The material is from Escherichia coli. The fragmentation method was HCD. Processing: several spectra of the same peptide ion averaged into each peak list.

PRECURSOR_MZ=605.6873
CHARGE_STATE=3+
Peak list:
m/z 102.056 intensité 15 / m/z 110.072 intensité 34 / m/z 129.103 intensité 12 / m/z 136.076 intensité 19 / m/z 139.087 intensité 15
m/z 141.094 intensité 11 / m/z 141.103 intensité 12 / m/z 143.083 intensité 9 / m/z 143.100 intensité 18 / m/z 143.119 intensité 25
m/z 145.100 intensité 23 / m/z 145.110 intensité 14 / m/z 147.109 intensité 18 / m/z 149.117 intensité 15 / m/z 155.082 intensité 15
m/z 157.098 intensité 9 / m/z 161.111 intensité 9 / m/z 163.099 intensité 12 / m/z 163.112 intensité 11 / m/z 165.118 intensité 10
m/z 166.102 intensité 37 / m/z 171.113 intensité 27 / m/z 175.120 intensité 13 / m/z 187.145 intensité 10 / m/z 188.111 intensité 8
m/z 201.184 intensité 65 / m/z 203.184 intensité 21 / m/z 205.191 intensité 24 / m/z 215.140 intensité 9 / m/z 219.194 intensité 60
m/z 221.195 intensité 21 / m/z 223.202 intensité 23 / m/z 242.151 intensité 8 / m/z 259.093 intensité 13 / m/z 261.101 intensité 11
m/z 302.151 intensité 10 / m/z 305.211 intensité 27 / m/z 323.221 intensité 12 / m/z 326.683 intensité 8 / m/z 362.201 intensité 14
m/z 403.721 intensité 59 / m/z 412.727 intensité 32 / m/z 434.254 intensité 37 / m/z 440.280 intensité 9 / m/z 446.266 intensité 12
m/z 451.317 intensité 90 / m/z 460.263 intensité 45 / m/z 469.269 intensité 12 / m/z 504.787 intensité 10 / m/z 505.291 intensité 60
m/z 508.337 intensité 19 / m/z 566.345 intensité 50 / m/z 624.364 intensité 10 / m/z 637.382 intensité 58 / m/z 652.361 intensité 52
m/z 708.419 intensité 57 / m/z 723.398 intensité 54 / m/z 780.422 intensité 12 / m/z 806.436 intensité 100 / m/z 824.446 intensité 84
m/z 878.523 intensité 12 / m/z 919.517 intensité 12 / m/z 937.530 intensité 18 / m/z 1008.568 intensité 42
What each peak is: 451.317: y_1+; 566.345: y_2+; 637.382: y_3+; 708.419: y_4+; 878.523: y_6+; 434.254: b_1+; 505.291: b_2+; 652.361: b_3+; 723.398: b_4+; 824.446: b_5+; 937.530: b_6+; 1008.568: b_7+; 806.436: b_5-H2O+; 919.517: b_6-H2O+; 624.364: a_3+; 143.083: AA internal; 143.119: AV-CO internal; 171.113: AV internal; 187.145: TI-CO internal; 215.140: TI internal; 242.151: AVA internal; 102.056: immonium E; 305.211: cleaved tag
Potential peptides: {"[iTRAQ8plex]-EAFATIAVAADK[iTRAQ8plex]": "99%"}
PTMs: an iTRAQ 8-plex tag on the N-terminus and an iTRAQ 8-plex tag on K12
Calculated mass: 1814.0399 Da
Intensity explained: 52%
Protein match: Cytosol non-specific dipeptidase (pepD, P15288)
Protein's organism: Escherichia coli